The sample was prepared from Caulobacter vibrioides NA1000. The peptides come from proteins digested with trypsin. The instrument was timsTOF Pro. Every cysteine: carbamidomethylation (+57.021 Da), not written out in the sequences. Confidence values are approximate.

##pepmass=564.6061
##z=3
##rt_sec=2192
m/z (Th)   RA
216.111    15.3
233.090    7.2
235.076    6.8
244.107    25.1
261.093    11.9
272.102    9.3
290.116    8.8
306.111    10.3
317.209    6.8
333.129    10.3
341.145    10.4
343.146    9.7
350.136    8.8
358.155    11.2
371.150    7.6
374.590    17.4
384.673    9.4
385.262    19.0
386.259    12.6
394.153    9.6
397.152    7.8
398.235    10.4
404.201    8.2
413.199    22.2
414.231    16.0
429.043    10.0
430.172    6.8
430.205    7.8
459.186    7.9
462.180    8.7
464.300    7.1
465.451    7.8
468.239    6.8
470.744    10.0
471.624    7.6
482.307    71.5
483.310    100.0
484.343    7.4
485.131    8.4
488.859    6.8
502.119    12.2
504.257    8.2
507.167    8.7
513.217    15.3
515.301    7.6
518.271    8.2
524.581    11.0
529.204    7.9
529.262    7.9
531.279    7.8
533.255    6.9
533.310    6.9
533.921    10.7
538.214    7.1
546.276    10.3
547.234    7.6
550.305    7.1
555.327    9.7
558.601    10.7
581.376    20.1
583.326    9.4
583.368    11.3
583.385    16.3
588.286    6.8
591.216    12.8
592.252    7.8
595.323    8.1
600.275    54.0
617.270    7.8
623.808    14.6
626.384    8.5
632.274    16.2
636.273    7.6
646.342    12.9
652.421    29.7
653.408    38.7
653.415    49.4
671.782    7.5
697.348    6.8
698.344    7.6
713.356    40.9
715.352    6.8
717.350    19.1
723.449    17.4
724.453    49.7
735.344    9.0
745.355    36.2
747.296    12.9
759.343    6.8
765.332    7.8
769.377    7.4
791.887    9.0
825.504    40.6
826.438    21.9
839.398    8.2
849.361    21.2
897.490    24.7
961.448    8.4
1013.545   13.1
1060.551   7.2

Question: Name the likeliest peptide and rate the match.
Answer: TTGWADYALLDSGHGK
Probability: 0.99

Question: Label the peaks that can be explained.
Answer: 600.275 [y6], 713.356 [y7], 745.355 [y14++], 897.490 [y9], 826.438 [y8], 632.274 [b6], 623.808 [y12++], 558.601 [parent-H2O+++], 961.448 [b9-H2O], 1060.551 [y10], 588.286 [y11++]

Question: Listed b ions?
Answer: b6.